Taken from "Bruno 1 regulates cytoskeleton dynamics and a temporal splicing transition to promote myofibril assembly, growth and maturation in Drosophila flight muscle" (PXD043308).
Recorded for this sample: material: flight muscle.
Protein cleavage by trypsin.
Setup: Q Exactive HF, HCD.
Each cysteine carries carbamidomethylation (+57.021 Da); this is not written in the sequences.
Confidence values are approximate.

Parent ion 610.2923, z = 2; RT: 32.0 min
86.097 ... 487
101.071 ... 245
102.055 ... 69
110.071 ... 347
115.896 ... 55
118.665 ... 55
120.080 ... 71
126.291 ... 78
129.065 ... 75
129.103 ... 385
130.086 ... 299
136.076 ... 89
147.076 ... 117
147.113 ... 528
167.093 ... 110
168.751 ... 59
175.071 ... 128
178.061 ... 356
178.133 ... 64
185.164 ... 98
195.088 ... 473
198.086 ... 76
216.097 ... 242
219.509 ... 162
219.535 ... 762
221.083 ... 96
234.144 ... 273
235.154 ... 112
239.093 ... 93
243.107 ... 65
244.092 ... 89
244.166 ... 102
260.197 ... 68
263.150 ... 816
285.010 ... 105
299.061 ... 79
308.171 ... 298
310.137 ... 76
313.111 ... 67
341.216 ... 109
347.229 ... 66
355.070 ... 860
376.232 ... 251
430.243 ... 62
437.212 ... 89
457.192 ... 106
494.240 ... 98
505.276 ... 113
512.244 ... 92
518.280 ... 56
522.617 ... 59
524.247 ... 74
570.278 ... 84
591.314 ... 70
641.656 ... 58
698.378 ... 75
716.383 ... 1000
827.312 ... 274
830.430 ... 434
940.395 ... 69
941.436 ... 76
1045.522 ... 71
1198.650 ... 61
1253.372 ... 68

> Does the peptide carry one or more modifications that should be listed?
No, there is none to report.

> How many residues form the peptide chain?
11 amino acid residues.

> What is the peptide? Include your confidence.
1. SSSQNPTEELK, confident, 99%

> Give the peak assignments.
imm(L/I) = 86.097; imm(Q) = 101.071; imm(E) = 102.055; y1-H2O = 129.103; y1-NH3 = 130.086; a2 = 147.076; y1 = 147.113; b2 = 175.071; b3-H2O = 244.092; y2 = 260.197; int PTEE = 457.192; y4 = 518.280; int PTEEL = 570.278; y6-H2O = 698.378; y6 = 716.383; y7 = 830.430; y9 = 1045.522